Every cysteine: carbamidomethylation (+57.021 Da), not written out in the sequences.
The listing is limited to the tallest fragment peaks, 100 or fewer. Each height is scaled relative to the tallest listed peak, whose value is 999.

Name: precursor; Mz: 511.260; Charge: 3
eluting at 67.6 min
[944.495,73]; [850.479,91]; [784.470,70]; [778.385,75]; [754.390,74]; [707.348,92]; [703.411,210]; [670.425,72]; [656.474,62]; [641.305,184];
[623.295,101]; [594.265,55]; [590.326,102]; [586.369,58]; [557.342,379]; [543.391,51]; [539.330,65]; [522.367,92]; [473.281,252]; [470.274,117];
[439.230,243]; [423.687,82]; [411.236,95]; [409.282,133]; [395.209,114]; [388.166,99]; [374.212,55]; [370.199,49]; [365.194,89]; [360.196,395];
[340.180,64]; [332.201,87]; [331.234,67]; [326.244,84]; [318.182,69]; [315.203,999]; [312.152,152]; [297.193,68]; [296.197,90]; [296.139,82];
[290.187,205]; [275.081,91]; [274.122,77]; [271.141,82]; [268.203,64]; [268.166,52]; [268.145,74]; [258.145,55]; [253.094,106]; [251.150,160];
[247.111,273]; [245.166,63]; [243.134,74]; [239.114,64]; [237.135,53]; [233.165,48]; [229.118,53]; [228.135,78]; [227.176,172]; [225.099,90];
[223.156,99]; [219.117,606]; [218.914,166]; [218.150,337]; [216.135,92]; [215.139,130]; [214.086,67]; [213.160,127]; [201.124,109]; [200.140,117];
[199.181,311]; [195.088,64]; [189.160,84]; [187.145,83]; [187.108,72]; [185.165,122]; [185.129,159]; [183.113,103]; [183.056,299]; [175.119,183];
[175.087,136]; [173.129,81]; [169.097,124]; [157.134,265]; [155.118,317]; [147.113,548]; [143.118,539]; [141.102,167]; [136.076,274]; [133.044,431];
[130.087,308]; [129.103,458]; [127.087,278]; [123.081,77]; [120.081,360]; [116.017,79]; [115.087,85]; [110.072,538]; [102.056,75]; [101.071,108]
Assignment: NLHGDGIALW(+15.99)YTR
Estimated probability: 0.40
Next best: something unlisted 0.60
Observed mass: 1530.758 Da
Marked peaks: 175.119: y1, 439.230: y3, 641.305: y4, 754.390: y5, 228.135: b2, 365.194: b3, 594.265: b6, 707.348: b7, 778.385: b8, 623.295: y4-H2O, 312.152: y4-H2O++, 200.140: a2, 110.072: imm(H), 136.076: imm(Y)

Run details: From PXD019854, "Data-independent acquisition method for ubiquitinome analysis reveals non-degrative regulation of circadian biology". Organism(s): Homo sapiens. The sample: strain: U2OS; material: cells; treatment: MG132 (proteasome inhibitor); dose: 10 µM; time: 4 h; medium: DMEM with 10% fetal bovine serum; extract: diGly (K-ε-GG) antibody enrichment; fraction: pool P2. Digestion was done with trypsin. Instrument = Q Exactive; fragmentation = HCD.